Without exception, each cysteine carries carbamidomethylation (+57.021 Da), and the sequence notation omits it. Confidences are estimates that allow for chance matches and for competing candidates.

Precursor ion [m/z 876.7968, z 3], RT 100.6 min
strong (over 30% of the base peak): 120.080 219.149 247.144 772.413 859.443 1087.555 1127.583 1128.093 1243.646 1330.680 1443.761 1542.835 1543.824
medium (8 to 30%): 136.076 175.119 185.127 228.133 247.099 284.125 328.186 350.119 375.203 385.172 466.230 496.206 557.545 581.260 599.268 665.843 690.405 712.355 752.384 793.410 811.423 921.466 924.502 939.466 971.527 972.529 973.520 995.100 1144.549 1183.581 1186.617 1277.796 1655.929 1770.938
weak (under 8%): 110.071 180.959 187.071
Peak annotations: y1 = 175.119, y6 = 772.413, y7 = 859.443, y8 = 972.529, y9 = 1087.555, y10 = 1186.617, y11 = 1243.646, y12 = 1330.680, y12++ = 665.843, y13 = 1443.761, y14 = 1542.835, y15 = 1655.929, y16 = 1770.938, b2 = 247.144, b3 = 375.203, b21++ = 1127.583, a2 = 219.149, GE internal = 187.071, VQ internal = 228.133, PGE internal = 284.125, VDI internal = 328.186, PGET internal = 385.172, PGETVD internal = 599.268, immonium H = 110.071, immonium F = 120.080, immonium Y = 136.076
ID: FVQPGETVDIVISGVDLSPHYSLR (confidence 0.99)
Modifications: none
Theoretical neutral mass: 2627.3595 Da
Intensity explained: 66%
Bond coverage: 15 of 23
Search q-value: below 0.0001
Source protein: Cysteine repeat modular protein A (TGRH88_069420, A0A7J6K144)

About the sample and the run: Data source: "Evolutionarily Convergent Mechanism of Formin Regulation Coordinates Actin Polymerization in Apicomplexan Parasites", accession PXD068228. The sample was obtained from Toxoplasma gondii ME49. Enzyme: trypsin. The peptides were measured on Orbitrap Eclipse.